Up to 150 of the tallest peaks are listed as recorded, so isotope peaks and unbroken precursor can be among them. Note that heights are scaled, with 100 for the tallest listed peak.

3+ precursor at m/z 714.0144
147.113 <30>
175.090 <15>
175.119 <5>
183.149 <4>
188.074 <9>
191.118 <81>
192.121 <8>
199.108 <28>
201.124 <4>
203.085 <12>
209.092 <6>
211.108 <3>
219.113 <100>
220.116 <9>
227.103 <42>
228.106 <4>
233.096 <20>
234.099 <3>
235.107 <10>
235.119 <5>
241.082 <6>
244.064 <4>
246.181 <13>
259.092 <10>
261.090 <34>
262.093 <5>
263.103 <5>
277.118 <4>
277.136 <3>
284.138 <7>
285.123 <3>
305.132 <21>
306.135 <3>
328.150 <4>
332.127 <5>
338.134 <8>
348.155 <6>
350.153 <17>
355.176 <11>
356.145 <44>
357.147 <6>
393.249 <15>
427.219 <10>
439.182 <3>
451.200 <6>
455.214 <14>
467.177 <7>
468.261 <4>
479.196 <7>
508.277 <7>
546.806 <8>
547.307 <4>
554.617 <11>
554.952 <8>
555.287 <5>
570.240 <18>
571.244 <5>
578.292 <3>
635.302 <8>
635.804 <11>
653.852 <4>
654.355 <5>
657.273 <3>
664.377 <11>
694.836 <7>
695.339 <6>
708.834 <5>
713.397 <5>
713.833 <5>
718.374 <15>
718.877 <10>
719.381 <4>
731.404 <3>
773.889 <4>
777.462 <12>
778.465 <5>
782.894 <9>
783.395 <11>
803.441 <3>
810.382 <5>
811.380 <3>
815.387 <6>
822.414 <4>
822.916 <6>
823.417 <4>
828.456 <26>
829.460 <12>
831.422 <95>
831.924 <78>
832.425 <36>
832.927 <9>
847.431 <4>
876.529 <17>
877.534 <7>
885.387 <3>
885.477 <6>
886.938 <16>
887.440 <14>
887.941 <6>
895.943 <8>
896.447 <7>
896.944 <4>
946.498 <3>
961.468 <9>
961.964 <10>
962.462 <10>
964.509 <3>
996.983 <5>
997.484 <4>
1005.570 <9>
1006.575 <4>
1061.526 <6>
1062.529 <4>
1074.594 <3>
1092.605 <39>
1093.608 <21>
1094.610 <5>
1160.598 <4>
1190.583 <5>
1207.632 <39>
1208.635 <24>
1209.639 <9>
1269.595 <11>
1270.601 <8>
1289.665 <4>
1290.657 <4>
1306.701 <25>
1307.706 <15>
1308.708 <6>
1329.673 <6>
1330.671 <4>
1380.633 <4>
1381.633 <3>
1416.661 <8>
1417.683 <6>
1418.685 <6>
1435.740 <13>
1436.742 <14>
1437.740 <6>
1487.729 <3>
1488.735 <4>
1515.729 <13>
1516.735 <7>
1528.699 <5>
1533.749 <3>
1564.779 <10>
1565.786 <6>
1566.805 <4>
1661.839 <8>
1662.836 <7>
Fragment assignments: {"147.113": "y1", "175.090": "int AM-CO", "191.118": "a2", "192.121": "a2 iso1", "199.108": "int EP-CO", "203.085": "int AM", "209.092": "int EP-H2O", "219.113": "b2", "220.116": "b2 iso1", "227.103": "int EP", "228.106": "int EP iso1", "233.096": "int ME-CO", "234.099": "int ME-CO iso1", "235.107": "int DF-CO", "241.082": "int EE-H2O", "246.181": "y2", "259.092": "int EE", "261.090": "int ME", "262.093": "int ME iso1", "263.103": "int DF", "332.127": "int AME", "338.134": "int EPE-H2O", "350.153": "b3", "356.145": "int EPE", "357.147": "int EPE iso1", "393.249": "y3", "451.200": "a4", "455.214": "int PEEV", "479.196": "b4", "508.277": "y4", "546.806": "y9++", "547.307": "y9++ iso1", "570.240": "int PEEVD", "571.244": "int PEEVD iso1", "653.852": "y11++", "654.355": "y11++ iso1", "657.273": "int PEEVDS", "664.377": "y5", "718.374": "y12++", "718.877": "y12++ iso1", "719.381": "y12++ iso2", "773.889": "y13-H2O++", "777.462": "y6", "778.465": "y6 iso1", "782.894": "y13++", "783.395": "y13++ iso1", "822.414": "y14-H2O++", "822.916": "y14-NH3++", "823.417": "y14-NH3++ iso1", "831.422": "y14++", "831.924": "y14++ iso1", "832.425": "y14++ iso2", "832.927": "y14++ iso3", "876.529": "y7", "877.534": "y7 iso1", "886.938": "y15-H2O++", "887.440": "y15-H2O++ iso1", "887.941": "y15-H2O++ iso2", "895.943": "y15++", "896.447": "y15++ iso1", "896.944": "y15++ iso2", "961.468": "y16++", "961.964": "y16++ iso1", "962.462": "y16++ iso2", "996.983": "y17++", "997.484": "y17++ iso1", "1005.570": "y8", "1006.575": "y8 iso1", "1074.594": "y9-H2O", "1092.605": "y9", "1093.608": "y9 iso1", "1094.610": "y9 iso2", "1207.632": "y10", "1208.635": "y10 iso1", "1209.639": "y10 iso2", "1289.665": "y11-NH3", "1306.701": "y11", "1307.706": "y11 iso1", "1308.708": "y11 iso2", "1435.740": "y12", "1436.742": "y12 iso1", "1437.740": "y12 iso2", "1564.779": "y13", "1565.786": "y13 iso1", "1661.839": "y14", "1662.836": "y14 iso1"}
Peptide: FAMEPEEVDSEVLRDFVK, 0.99
PTMs: none; Chemical formula: C95H146N22O32S; Calculated monoisotopic mass: 2139.0194 Da; Precursor error: +0.9 ppm; Protein match: Protein disulfide-isomerase A4 (PDIA4, E6ZII6); Protein positions: 484-501; Measured neutral mass: 2139.021 Da

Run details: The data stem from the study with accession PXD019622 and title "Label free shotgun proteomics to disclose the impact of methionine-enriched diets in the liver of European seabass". The origin of the sample is Dicentrarchus labrax. The sample: material: liver; time: 85 days of feeding. Proteins were subjected to digestion with trypsin. Data were collected on Q Exactive.